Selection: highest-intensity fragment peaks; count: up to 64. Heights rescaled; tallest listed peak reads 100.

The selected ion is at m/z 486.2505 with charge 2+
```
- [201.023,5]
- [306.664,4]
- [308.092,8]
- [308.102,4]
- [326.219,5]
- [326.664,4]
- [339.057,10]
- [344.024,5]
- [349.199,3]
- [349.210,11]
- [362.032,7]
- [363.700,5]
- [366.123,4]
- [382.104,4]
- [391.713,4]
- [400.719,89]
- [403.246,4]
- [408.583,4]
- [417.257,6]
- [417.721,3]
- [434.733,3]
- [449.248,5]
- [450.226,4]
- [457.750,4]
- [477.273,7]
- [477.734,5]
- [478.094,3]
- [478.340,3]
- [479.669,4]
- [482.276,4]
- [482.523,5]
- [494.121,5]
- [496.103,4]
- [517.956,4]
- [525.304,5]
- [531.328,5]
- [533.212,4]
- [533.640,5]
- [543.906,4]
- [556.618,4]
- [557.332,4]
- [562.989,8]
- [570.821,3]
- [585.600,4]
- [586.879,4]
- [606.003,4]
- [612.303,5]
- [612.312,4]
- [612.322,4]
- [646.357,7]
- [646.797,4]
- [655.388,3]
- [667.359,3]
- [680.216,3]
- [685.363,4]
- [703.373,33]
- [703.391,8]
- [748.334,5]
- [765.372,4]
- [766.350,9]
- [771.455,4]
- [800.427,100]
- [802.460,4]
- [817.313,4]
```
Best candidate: GNPGDRVSLG [fairly confident]
Mods: none; Mass error: +3.3 ppm; Intensity explained: 52%; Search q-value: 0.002; Protein: Peroxisomal acyl-coenzyme A oxidase 2 (Acox2, Q9QXD1); Taxon: Mus musculus; Residues the ladder does not order: G1-N2, R6-G10
Peak identities:
ion	m/z
y8-H2O++	391.713
y8++	400.719
precursor-NH3++	477.734
y5+	531.328
int. PGDRVS	612.312
y6+	646.357
y7-H2O+	685.363
y7+	703.373
b8-H2O+	765.372
b8-NH3+	766.350
y8+	800.427

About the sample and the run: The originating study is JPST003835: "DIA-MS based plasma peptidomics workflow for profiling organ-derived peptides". Taxon: Mus musculus. Data were acquired on peptides that had not been treated with a protease. The spectra were recorded on timsTOF HT.